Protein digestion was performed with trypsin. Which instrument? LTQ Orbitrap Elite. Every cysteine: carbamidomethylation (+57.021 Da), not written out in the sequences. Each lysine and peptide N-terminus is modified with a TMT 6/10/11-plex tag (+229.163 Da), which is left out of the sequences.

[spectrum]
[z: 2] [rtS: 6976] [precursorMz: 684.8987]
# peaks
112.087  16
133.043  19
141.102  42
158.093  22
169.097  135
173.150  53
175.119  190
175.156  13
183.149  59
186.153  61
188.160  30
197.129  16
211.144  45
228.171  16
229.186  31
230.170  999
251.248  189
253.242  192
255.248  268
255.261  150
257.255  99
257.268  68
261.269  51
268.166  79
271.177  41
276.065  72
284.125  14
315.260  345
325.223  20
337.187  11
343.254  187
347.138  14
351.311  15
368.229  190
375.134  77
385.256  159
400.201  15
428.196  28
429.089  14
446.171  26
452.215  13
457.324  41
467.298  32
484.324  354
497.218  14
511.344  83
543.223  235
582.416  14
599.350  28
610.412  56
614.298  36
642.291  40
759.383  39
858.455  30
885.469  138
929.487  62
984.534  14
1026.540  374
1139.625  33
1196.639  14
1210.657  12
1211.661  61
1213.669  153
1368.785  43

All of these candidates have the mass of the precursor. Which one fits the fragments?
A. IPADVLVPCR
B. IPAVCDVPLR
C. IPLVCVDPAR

Best fit: B
Tally of matched b and y ions: 6 for A, 13 for B and 4 for C.

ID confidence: very high
Assigned peaks: R-NH3 immonium (112.087), C(cam) immonium (133.043), y1-NH3 (158.093), y1 (175.119), whole tag (230.170), internal PAV (268.166), y2-NH3 (271.177), a1 (315.260), b1 (343.254), y3-NH3 (368.229), internal VCD (375.134), y3 (385.256), internal PAVC (428.196), internal AVCD (446.171), y4-NH3 (467.298), y4 (484.324), b3 (511.344), internal PAVCD (543.223), a4 (582.416), y5 (599.350), b4 (610.412), internal PAVCDV (642.291), y6 (759.383), y7 (858.455), b6 (885.469), y8 (929.487), b7 (984.534), y9 (1026.540), precursor (1368.785)